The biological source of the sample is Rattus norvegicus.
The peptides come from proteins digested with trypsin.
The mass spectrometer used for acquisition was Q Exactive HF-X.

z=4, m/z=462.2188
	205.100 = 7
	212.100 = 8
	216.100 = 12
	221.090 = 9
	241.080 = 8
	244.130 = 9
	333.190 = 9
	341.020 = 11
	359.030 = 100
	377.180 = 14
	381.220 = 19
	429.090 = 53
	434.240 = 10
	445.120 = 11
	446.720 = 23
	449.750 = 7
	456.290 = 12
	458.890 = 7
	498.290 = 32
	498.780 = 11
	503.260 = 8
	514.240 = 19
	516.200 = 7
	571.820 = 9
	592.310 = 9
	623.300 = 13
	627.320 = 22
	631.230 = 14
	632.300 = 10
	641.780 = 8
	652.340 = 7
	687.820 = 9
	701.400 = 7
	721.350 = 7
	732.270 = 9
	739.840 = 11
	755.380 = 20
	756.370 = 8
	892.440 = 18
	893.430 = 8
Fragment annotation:
377.180 y3 +SDR
514.240 y4 +H
627.320 y5 +L
755.380 y6 +Q
892.440 y7 +H
446.720 y7(2+)
503.260 y8(2+) +I
632.300 y10(2+) +EE
739.840 y12(2+) +SQ
221.090 b2 +YG
623.300 y10-H2O(2+)
687.820 y11-NH3(2+)
Rank 1: YGFSQEEIHQLHSDR
Confidence: 99%
Next best: nothing close
Theoretical neutral mass: 1844.8442 Da | Matched intensity: 30% | Backbone bonds with an ion: 9 of 14 | Measured neutral mass: 1844.846 Da | Order not fixed by the main ion series: Y1-G2, S4-Q5, S13-R15